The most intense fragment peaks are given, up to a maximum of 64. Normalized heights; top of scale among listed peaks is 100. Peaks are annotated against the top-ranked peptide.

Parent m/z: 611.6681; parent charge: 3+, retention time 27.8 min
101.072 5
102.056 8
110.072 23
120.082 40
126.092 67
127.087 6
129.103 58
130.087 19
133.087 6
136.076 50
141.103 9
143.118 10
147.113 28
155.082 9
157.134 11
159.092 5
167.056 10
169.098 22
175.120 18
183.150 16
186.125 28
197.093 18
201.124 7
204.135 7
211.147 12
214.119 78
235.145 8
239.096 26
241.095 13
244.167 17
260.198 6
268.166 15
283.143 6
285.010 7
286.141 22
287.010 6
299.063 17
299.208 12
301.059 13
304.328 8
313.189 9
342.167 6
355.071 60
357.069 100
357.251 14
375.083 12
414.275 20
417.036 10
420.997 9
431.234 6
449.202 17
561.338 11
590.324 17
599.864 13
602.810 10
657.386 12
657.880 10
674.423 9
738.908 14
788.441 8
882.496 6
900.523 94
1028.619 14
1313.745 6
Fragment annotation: 102.056 imm. E; 120.082 imm. F; 129.103 y1-H2O; 130.087 y1-NH3; 136.076 imm. Y; 147.113 y1; 186.125 a2; 197.093 b2-NH3; 214.119 b2; 260.198 y2; 268.166 internal-GPL; 313.189 b3; 357.251 y3; 414.275 y4; 561.338 y5; 674.423 y6; 900.523 y8; 1028.619 y9
Possible identities:
1. VNVYDK[Malonyl]KPELFGPLK (probable, 90%)
2. VNVYDKK[Malonyl]PELFGPLK (unlikely, 10%)
These differ only in where the modification sits.
Monoisotopic mass: 1831.9720 Da
Explained intensity: 42%
Bonds covered: 10 of 14
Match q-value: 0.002
Neutral mass: 1831.982 Da

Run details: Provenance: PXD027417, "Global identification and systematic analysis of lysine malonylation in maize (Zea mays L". The biological material was derived from Zea mays. Conditions of this sample: strain: Qingnong-11; material: young leaves; time: four-leaf stage; setting: greenhouse, 25 °C; extract: anti-malonyllysine antibody enrichment of tryptic peptides. Proteolytic enzyme: trypsin. Run on Q Exactive Plus, fragmented with HCD.